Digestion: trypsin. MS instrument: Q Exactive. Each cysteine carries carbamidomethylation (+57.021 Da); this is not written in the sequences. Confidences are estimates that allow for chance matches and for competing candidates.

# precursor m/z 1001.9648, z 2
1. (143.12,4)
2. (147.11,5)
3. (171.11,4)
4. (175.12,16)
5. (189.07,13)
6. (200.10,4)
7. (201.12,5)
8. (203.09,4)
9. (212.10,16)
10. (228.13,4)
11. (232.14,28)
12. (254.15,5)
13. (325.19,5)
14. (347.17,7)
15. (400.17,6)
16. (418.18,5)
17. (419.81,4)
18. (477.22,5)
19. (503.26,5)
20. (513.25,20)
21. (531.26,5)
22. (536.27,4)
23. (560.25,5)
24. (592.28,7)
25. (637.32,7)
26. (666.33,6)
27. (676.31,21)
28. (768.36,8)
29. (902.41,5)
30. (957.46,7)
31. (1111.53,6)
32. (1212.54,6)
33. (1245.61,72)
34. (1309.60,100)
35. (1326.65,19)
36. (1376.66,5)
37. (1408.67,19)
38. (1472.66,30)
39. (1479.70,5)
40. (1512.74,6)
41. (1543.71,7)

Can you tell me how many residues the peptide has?
18 amino acid residues.

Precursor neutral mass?
2001.915 Da, the result of (m/z minus 1.00728) times 2.

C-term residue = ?
The residue is lysine (K).

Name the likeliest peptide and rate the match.
MGIGTAYPTDEVMTM[+15.9949]EIK [near certain, 98%]

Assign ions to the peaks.
143.12 = internal GI-CO, 147.11 = y1, 171.11 = internal GI, 189.07 = b2, 228.13 = internal GIG, 503.26 = a6, 513.25 = b6-H2O, 531.26 = b6, 536.27 = y4, 637.32 = y5, 676.31 = b7-H2O, 768.36 = y6, 1212.54 = y10, 1245.61 = y11-CH4SO, 1309.60 = y11, 1408.67 = y12-CH4SO, 1472.66 = y12, 1479.70 = y13-CH4SO, 1543.71 = y13

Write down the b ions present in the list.
b2 and b6.

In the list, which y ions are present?
y1, y4, y5, y6, y10, y11, y12 and y13.

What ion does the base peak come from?
For m/z 1309.60, the assignment is y11: the last 11 residues (PTDEVMTMEIK), charge 1+.

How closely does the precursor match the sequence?
From the calculated m/z, 1001.9621, an error of +2.6 ppm follows.